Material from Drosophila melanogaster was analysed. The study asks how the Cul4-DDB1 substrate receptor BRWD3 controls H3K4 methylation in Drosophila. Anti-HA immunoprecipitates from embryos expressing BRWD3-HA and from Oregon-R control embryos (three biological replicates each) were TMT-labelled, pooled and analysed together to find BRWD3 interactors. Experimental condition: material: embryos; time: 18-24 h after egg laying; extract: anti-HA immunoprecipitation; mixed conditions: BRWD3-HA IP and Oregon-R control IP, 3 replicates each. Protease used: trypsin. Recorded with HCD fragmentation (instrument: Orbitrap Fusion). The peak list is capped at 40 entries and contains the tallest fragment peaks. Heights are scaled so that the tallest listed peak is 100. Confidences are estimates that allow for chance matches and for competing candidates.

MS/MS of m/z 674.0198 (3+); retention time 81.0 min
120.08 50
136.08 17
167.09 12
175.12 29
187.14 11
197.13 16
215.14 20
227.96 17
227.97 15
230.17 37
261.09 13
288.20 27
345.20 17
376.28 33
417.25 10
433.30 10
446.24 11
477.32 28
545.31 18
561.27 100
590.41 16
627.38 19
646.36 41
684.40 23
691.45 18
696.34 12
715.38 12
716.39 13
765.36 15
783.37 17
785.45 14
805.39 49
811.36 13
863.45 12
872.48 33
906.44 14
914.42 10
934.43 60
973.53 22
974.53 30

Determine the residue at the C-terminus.
Arginine (R).

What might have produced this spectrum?
[TMT6plex]-TDDIMEITSTGPLEIR
Estimated confidence: confident, 99%

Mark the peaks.
175.12,y1
187.14,int(IT-CO)
197.13,int(IT-H2O)
215.14,int(IT)
230.17,whole tag
261.09,int(ME)
288.20,y2
417.25,y3
446.24,b2
561.27,b3
627.38,y5
684.40,y6
785.45,y7
805.39,b5
872.48,y8
906.44,a6
934.43,b6
973.53,y9

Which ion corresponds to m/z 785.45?
Identity of m/z 785.45: y7 - the last 7 residues (TGPLEIR), charge 1+.

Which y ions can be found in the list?
y1, y2, y3, y5, y6, y7, y8 and y9.

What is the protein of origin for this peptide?
Guanine nucleotide-binding protein-like 3 homolog (Ns1, Q8MT06), residues 462 to 477.